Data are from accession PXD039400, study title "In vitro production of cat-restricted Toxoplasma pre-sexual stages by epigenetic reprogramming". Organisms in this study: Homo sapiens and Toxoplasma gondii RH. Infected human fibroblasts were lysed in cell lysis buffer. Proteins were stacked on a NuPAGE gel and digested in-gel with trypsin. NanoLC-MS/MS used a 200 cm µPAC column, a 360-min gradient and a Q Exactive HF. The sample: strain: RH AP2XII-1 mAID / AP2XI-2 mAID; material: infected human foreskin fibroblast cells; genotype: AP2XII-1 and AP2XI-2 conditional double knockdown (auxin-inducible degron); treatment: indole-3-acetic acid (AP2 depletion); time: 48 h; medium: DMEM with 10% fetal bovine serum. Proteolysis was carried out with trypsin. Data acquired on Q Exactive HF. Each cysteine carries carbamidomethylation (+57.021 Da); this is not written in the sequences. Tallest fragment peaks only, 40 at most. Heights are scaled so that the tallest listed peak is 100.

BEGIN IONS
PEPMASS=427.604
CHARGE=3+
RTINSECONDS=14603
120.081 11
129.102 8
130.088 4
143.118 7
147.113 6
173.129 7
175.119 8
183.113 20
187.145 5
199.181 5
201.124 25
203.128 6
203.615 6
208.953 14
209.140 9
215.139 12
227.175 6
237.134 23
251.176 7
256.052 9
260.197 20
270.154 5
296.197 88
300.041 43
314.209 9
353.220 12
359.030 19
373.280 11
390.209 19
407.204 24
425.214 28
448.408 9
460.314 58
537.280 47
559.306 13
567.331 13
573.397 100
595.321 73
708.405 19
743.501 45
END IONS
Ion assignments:
129.102: y1-H2O
130.088: y1-NH3
147.113: y1
173.129: internal-LS-CO
183.113: internal-LS-H2O
187.145: y3 2+
199.181: internal-LL-CO
201.124: internal-LS
209.140: a2
215.139: internal-TL
227.175: internal-LL
237.134: b2
260.197: y2
296.197: internal-LLS-H2O
314.209: internal-LLS
373.280: y3
407.204: b4-H2O
425.214: b4
460.314: y4
573.397: y5
595.321: b6
708.405: b7
743.501: y7
Call: HVSTLGLLSLLK, 0.99
Modifications: none
Molecular formula: C59H105N15O16
Calculated mass: 1279.7864 Da
Share of listed intensity explained: 71%
From protein: Uncharacterized protein (BN1205_098830, A0A125YM39)
Residues: 400-411
Taxon: Toxoplasma gondii
Precursor neutral mass: 1279.790 Da